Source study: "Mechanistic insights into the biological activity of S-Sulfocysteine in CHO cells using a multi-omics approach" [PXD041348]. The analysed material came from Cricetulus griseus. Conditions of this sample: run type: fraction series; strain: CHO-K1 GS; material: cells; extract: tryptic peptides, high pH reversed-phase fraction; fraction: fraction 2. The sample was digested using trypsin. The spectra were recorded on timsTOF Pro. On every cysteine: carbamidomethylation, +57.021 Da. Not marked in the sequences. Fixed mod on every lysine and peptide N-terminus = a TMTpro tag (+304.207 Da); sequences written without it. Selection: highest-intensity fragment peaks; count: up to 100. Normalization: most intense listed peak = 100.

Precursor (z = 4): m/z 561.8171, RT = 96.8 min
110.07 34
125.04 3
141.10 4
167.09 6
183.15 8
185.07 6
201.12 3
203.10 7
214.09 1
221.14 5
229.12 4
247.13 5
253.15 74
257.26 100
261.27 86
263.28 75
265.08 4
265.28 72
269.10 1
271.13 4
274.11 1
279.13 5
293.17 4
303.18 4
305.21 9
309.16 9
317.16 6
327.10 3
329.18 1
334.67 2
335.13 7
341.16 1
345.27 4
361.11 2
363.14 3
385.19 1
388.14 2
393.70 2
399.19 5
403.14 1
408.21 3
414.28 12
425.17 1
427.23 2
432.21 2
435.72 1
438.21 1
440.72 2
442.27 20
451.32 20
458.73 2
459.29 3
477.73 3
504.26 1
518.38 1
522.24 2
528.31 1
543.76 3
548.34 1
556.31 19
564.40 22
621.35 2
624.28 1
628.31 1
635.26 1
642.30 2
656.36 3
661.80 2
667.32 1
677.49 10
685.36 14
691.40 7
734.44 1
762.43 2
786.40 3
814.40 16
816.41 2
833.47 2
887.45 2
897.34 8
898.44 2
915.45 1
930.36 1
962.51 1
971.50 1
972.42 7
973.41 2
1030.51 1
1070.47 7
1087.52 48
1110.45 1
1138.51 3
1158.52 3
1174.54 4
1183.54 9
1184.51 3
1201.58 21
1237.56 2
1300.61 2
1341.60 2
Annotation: Imm-H 110.07, b3-NH3++ 334.67, b4-NH3++ 399.19, a1 414.28, b1 442.27, y1 451.32, b6-H2O++ 477.73, a2 528.31, b2 556.31, y2 564.40, b9-NH3++ 642.30, y3 677.49, b3 685.36, a4 786.40, b4 814.40, a5 887.45, b5 915.45, b7-NH3 1070.47, b8-H2O 1183.54, b8-NH3 1184.51, b9 1300.61
Leading candidate: HNEETGDNVGPLIIK [99%]
PTMs: only the fixed ones
Chemical formula: C86[13C]14H164N22[15N]4O31
Precursor mass error: -0.6 ppm
Bond coverage: 9 of 14
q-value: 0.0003